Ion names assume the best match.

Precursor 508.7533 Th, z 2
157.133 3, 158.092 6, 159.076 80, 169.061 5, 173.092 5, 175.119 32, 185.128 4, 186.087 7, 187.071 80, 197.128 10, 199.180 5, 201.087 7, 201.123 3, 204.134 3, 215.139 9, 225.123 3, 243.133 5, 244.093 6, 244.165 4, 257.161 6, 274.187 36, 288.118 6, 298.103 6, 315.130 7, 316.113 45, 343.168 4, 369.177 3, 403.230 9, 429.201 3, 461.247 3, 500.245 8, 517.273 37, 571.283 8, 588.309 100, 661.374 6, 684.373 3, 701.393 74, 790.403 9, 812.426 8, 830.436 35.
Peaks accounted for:
- 175.119: y1 +R
- 274.187: y2 +V
- 403.230: y3 +E
- 517.273: y4 +N
- 588.309: y5 +A
- 701.393: y6 +L
- 830.436: y7 +E
- 187.071: b2 +DA
- 316.113: b3 +E
- 429.201: b4 +L
- 158.092: y1-17
- 257.161: y2-17
- 571.283: y5-17
- 684.373: y6-17
- 812.426: y7-18
- 169.061: b2-18
- 298.103: b3-18
- 159.076: a2
- 288.118: a3
- 157.133: internal LA-28
- 173.092: internal AE-28
- 185.128: internal LA
- 186.087: internal AN
- 201.087: internal AE
- 215.139: internal EL-28
- 225.123: internal EL-18
- 243.133: internal EL
- 244.093: internal NE
- 315.130: internal ANE
Peptide matches:
1) DAELANEVR 99%
Explained intensity: 92% | Cleavages seen: 7 of 8 | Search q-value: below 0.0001 | Protein match: Phosphate-specific transport system accessory protein PhoU (phoU, Q5LS18) | Species: Ruegeria pomeroyi | Residues whose order the peaks leave open: D1-A2

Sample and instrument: The study's record names Alteromonas macleodii and Ruegeria pomeroyi DSS-3. Two copiotrophic marine bacteria, Ruegeria pomeroyi DSS-3 and Alteromonas macleodii MIT1002, were grown in batch culture on glucose, acetate, or both at equal carbon equivalents. Growth, uptake, respiration and gene and protein expression were followed through the growth cycle to understand determinants of bacterial growth and carbon use efficiency. Proteomes of biological triplicates were measured by label-free LC-MS/MS. The sample: strain: DSS-3; material: cells; medium: acetate. The enzyme used for digestion was trypsin. Spectra were acquired on Orbitrap Fusion.